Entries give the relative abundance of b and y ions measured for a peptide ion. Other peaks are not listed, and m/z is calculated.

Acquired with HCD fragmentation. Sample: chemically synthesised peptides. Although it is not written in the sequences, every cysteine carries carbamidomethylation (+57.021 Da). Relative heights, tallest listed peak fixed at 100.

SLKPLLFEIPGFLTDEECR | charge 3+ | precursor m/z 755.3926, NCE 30
175.119:6 y1
201.123:7 b2
329.218:2 b3
335.150:11 y2
405.158:2 y6++
461.700:2 y7++
464.192:9 y3
521.321:4 b9++
535.235:3 y8++
593.235:23 y4
598.358:2 b11++
612.272:100 y10++
652.439:9 b6
671.892:2 b12++
708.262:31 y5
728.434:13 b13++
799.508:4 b7
809.309:80 y6
922.393:42 y7
928.550:8 b8
1041.634:44 b9
1069.462:12 y8
1126.483:19 y9
1195.708:7 b11
1223.536:36 y10
1342.777:4 b12

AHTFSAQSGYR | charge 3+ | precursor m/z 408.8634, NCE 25
169.595:1 y2++
175.119:11 y1
198.106:1 y3++
209.103:17 b2
241.622:6 y4++
272.629:3 b5++
305.651:2 y5++
308.148:3 b6++
310.151:9 b3
338.182:9 y2
372.177:1 b7++
395.204:33 y3
415.693:1 b8++
457.219:8 b4
458.220:1 y8++
482.236:100 y4
544.251:24 b5
610.294:22 y5
615.289:17 b6
681.331:1 y6
743.347:4 b7
768.363:1 y7

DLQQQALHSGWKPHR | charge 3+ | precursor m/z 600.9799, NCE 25
175.119:14 y1
229.118:30 b2
357.177:17 b3
409.231:23 y3
434.233:10 y7++
485.235:7 b4
502.762:13 y8++
537.326:4 y4
559.304:18 y9++
594.823:47 y10++
613.294:4 b5
658.852:55 y11++
684.331:4 b6
722.881:100 y12++
780.426:3 y6
786.911:82 y13++
813.910:6 b14++
867.458:6 y7
1004.517:2 y8
1264.607:2 b11

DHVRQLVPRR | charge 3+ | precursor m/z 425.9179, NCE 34
127.050:5 b2++
175.119:100 y1
214.640:11 y3++
253.093:36 b2
254.635:2 b4++
264.174:4 y4++
318.664:24 b5++
320.716:2 y5++
352.162:3 b3
375.206:26 b6++
384.746:5 y6++
424.741:11 b7++
428.273:53 y3
462.796:4 y7++
508.263:7 b4
512.330:15 y8++
551.317:10 b9++
636.321:10 b5
749.405:14 b6
848.474:5 b7

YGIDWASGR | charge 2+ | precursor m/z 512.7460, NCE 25
175.119:1 y1
221.092:31 b2
232.140:4 y2
288.648:2 y5++
319.172:19 y3
334.176:12 b3
346.162:1 y6++
390.210:43 y4
402.704:10 y7++
431.214:1 y8++
449.203:24 b4
576.289:53 y5
635.282:5 b5
691.316:100 y6
706.320:2 b6
793.352:1 b7
804.400:20 y7
850.373:1 b8
861.421:38 y8

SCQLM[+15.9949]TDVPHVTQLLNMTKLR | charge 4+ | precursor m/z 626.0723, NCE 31
175.119:20 y1
248.070:100 b2
259.176:5 y4++
288.203:9 y2
324.697:6 y5++
376.129:42 b3
381.718:13 y6++
416.298:10 y3
438.260:11 y7++
485.282:11 y12+++
489.213:19 b4
494.802:6 y8++
517.346:31 y4
517.633:49 y13+++
550.656:21 y14+++
588.998:4 y15+++
609.355:22 y10++
622.680:24 y16+++
636.248:7 b5
648.386:23 y5
658.890:16 y11++
671.692:27 y17+++
709.387:36 y18+++
727.419:15 y12++
752.073:6 y19+++
757.342:7 b13++
762.429:66 y6
775.945:98 y13++
813.884:7 b14++
825.480:23 y14++
875.513:24 y7
882.993:17 y15++
927.448:5 b16++
933.517:35 y16++
988.597:7 y8
1007.035:17 y17++
1217.703:14 y10

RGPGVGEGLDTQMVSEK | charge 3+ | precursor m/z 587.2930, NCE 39
147.113:80 y1
214.130:6 b2
234.140:9 b5++
262.651:4 b6++
276.155:8 y2
297.152:4 y5++
327.172:10 b7++
363.187:35 y3
368.204:54 b4
462.256:16 y4
467.272:49 b5
520.262:11 b11++
524.294:62 b6
653.337:38 b7
699.346:18 b14++
710.358:100 b8
721.355:8 y6
823.442:14 b9
938.469:7 b10

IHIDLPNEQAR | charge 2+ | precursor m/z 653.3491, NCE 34
175.119:8 y1
246.156:1 y2
251.150:100 b2
357.680:1 y6++
364.234:21 b3
374.215:6 y3
479.261:19 b4
503.257:2 y4
592.345:4 b5
596.807:27 y10++
617.300:2 y5
714.353:54 y6
827.437:66 y7
942.464:71 y8
1055.548:81 y9
1192.607:2 y10

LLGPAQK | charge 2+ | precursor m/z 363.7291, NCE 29
147.113:3 y1
222.134:2 y4++
227.175:15 b2
250.645:2 y5++
275.171:7 y2
284.197:2 b3
307.187:1 y6++
346.208:4 y3
443.261:10 y4
500.283:100 y5
613.367:29 y6